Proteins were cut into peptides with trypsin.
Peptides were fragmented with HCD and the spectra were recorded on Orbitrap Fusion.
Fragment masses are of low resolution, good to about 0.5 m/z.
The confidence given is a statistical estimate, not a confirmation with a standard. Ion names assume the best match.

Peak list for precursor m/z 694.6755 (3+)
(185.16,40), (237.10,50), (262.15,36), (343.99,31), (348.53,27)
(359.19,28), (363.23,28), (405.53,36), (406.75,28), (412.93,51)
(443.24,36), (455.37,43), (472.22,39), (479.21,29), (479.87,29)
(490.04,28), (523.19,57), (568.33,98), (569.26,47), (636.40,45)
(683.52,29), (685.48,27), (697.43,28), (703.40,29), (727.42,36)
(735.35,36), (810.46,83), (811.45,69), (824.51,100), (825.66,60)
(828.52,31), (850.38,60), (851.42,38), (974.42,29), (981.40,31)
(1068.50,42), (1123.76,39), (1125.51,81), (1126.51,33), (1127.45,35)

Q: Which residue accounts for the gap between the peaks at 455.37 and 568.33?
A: They sit 112.96 apart, and that matches leucine or isoleucine (L/I) (residue mass 113.08).

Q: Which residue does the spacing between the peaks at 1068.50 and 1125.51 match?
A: The two peaks differ by 57.01; this matches glycine (G), residue mass 57.02.

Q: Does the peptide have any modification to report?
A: Yes, it carries carbamidomethylation on C15.

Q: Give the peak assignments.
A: y2 +DK 262.15, y3 +T 363.23, y4 +C[Carbamidomethyl] 523.19, y5 +L 636.40, y6 +V 735.35, y7 +D 850.38, y8 +M 981.40, y9 +S 1068.50, y10 +G 1125.51, b4 455.37, b5 +I 568.33, b6^2+ +Q 348.53, b7 +N 810.46, b8^2+ +F 479.21, b5 isotope 569.26, y7 isotope 851.42, y10 isotope 1126.51

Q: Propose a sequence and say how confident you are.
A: RLNAIQNFGSMDVLC[Carbamidomethyl]TDK
How sure: 99%